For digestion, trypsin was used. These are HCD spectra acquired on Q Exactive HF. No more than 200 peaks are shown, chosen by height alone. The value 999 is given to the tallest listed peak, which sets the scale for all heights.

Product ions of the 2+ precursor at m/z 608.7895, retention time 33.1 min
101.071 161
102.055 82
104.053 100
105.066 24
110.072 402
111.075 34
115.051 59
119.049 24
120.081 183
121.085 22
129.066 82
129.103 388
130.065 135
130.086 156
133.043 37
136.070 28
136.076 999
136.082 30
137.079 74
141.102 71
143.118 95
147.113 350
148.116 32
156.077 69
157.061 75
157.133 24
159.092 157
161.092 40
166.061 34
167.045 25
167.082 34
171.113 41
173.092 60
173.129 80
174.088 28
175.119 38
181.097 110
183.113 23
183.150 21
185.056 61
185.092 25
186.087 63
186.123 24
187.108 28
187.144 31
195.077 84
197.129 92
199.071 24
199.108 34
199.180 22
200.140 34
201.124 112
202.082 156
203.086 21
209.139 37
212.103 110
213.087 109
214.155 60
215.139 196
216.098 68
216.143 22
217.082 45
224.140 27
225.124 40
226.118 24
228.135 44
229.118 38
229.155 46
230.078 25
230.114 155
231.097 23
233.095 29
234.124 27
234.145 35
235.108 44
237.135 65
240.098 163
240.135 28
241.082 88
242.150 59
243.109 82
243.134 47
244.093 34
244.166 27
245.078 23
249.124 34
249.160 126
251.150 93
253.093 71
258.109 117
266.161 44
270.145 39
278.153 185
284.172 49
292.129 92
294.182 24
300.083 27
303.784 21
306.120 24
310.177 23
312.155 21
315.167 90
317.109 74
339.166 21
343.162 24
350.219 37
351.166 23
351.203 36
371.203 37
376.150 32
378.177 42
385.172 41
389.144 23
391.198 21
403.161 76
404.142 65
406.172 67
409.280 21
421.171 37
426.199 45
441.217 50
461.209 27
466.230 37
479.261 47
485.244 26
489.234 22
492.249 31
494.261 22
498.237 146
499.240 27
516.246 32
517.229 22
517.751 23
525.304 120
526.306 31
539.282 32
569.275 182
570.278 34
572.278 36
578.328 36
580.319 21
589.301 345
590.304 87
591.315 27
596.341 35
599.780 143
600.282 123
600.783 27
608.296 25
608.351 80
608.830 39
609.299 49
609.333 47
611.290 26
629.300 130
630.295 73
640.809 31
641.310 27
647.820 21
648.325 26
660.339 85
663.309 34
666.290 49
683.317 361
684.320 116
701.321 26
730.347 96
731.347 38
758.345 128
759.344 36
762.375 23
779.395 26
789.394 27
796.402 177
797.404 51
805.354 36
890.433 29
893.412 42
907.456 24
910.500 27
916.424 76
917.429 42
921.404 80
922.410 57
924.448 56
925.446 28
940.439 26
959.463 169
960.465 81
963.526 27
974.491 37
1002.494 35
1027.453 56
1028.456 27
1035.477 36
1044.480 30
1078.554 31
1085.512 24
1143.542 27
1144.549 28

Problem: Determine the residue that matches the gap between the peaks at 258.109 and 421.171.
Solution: The observed gap, 163.062, agrees with the residue mass of tyrosine (Y), 163.063.

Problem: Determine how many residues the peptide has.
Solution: 10 residues.

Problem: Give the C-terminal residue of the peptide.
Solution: Lysine, symbol K.

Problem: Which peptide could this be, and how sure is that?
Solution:
#1 QEYINAGYMK	99%

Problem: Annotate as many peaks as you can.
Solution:
* 101.07 = a1+
* 102.06 = imm. E
* 104.05 = imm. M
* 129.07 = internal-AG
* 129.10 = y1-H2O+
* 130.09 = y1-NH3+
* 136.08 = imm. Y
* 137.08 = imm. Y 13C
* 147.11 = y1+
* 148.12 = y1+ 13C
* 186.09 = internal-NA
* 200.14 = internal-IN-CO
* 228.14 = internal-IN
* 230.11 = a2+
* 240.10 = b2-H2O+
* 241.08 = b2-NH3+
* 243.11 = internal-NAG
* 258.11 = b2+
* 278.15 = y2+
* 292.13 = internal-AGY
* 391.20 = internal-YIN
* 403.16 = b3-H2O+
* 404.14 = b3-NH3+
* 406.17 = internal-NAGY
* 421.17 = b3+
* 441.22 = y3+
* 498.24 = y4+
* 499.24 = y4+ 13C
* 516.25 = b4-H2O+
* 517.23 = b4-NH3+
* 569.28 = y5+
* 570.28 = y5+ 13C
* 599.78 = prec-H2O++
* 600.28 = prec-H2O++ 13C
* 600.78 = prec-H2O++ 13C2
* 666.29 = y6-NH3+
* 683.32 = y6+
* 684.32 = y6+ 13C
* 701.32 = b6-H2O+
* 758.35 = b7-H2O+
* 759.34 = b7-H2O+ 13C
* 796.40 = y7+
* 797.40 = y7+ 13C
* 921.40 = b8-H2O+
* 922.41 = b8-H2O+ 13C
* 959.46 = y8+
* 960.47 = y8+ 13C

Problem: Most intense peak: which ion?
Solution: That peak, m/z 136.076, is imm. Y: the immonium ion of tyrosine.